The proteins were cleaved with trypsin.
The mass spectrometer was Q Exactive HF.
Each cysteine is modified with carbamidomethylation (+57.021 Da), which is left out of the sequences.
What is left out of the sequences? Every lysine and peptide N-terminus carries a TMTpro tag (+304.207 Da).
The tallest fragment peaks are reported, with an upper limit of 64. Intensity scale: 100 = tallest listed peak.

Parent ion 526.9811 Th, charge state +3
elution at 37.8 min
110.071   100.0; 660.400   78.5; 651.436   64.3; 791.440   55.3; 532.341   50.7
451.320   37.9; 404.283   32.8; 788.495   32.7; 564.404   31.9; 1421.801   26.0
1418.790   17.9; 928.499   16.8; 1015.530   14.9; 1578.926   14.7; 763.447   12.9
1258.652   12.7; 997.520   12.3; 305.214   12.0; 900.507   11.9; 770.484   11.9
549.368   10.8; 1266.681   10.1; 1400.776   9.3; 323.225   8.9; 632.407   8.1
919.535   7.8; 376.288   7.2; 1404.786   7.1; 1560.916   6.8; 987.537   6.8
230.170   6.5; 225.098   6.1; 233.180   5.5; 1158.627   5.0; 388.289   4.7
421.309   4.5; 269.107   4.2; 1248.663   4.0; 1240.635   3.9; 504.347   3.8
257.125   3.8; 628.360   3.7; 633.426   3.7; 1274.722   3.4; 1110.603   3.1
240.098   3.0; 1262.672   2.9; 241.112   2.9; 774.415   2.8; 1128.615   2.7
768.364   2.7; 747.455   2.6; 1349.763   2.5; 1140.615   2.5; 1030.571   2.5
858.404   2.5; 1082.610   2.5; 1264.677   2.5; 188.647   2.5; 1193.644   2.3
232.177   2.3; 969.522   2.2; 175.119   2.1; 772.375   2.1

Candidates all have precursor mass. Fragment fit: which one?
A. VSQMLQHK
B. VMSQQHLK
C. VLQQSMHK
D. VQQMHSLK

The answer is D, VQQMHSLK. Tally of matched b and y ions: 3 for A, 5 for B, 3 for C and 12 for D.

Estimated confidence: 99%
Peak assignments:
mz,ion
451.320,y1
564.404,y2
651.436,y3
788.495,y4
919.535,y5
404.283,b1
532.341,b2
660.400,b3
791.440,b4
928.499,b5
1015.530,b6
1128.615,b7
633.426,y3-H2O
770.484,y4-H2O
1030.571,y6-NH3
1158.627,y7-NH3
774.415,b4-NH3
997.520,b6-H2O
1110.603,b7-H2O
376.288,a1
504.347,a2
632.407,a3
763.447,a4
900.507,a5
987.537,a6
1578.926,parent
225.098,internal HS
241.112,internal MH-CO
257.125,internal QQ
269.107,internal MH
110.071,imm H
305.214,cleaved tag